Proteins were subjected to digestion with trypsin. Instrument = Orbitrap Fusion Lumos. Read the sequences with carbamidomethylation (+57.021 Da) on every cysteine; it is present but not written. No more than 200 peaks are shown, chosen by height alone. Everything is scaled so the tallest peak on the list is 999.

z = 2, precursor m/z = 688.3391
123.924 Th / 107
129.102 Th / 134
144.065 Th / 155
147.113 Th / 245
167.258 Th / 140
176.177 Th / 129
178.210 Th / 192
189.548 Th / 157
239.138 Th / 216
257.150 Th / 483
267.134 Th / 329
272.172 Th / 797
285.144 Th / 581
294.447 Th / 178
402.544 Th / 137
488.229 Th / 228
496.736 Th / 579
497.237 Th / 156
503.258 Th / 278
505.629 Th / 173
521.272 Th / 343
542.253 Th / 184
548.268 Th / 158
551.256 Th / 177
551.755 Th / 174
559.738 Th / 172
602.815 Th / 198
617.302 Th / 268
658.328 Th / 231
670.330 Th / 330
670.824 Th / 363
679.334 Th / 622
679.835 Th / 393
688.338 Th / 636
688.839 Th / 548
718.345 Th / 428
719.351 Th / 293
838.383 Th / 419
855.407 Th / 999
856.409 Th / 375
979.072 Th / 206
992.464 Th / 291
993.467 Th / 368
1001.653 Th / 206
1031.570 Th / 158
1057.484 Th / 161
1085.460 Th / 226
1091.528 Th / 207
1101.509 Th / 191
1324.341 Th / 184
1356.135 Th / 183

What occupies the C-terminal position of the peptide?
Lysine (K)

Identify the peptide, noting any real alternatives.
[+42.0106]-ELVHHTNNNQK, 0.85

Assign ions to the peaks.
129.10,y1-H2O
144.07,a1
147.11,y1
257.15,a2
267.13,b2-H2O
285.14,b2
488.23,y8-NH3++
496.74,y8++
497.24,y8++ isotope
503.26,y4
521.27,b4
542.25,b9-H2O++
551.26,b9++
551.76,b9++ isotope
602.82,y10++
617.30,y5
658.33,b5
679.33,p-H2O++
679.84,p-H2O++ isotope
688.34,p++
688.84,p++ isotope
718.35,y6
719.35,y6 isotope
838.38,y7-NH3
855.41,y7
856.41,y7 isotope
992.46,y8
1091.53,y9
1101.51,b9

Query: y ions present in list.
y1, y4, y5, y6, y7, y8, y9 and y10.

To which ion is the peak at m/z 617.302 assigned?
m/z 617.302 is y5: the last 5 residues (NNNQK), charge 1+.

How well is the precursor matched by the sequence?
Calculation gives m/z 688.3393, hence an error of -0.3 ppm.